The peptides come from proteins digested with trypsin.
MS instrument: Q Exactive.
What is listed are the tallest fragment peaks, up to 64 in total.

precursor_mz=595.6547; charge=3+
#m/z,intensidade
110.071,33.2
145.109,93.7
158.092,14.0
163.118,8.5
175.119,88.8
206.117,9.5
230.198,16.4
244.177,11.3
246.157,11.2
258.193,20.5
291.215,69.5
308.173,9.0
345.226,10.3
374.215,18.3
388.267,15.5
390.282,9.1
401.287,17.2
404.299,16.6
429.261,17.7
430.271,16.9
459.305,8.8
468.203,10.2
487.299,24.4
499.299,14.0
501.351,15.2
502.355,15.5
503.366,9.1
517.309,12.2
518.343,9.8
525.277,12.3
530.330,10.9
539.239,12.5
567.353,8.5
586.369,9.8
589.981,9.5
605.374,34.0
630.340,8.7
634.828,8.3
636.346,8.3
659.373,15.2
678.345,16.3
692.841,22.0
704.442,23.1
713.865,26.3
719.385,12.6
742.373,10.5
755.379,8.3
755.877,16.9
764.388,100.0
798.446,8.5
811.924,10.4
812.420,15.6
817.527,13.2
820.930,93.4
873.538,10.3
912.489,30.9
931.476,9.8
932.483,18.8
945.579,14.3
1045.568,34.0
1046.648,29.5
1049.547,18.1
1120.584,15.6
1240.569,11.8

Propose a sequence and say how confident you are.
(+144.10)-ITASMAHNREELLR 99%

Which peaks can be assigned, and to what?
110.071,imm. H
145.109,tag ion
158.092,y1-NH3
175.119,y1
230.198,a1
258.193,b1
401.287,y3
499.299,b4-H2O
517.309,b4
525.277,y8-NH3²⁺
530.330,y4
589.981,precursor-NH3³⁺
630.340,b5-H2O
634.828,y10²⁺
659.373,y5
678.345,y11²⁺
692.841,b11²⁺
713.865,y12²⁺
719.385,b6
755.379,y13-H2O²⁺
755.877,y13-NH3²⁺
764.388,y13²⁺
798.446,y6-NH3
912.489,y7-NH3
1049.547,y8-NH3
1120.584,y9-NH3

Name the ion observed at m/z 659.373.
The ion observed at m/z 659.373 is y5. It represents the last 5 residues (EELLR), charge 1+.

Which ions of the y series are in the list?
y1, y3, y4, y5, y10, y11, y12 and y13.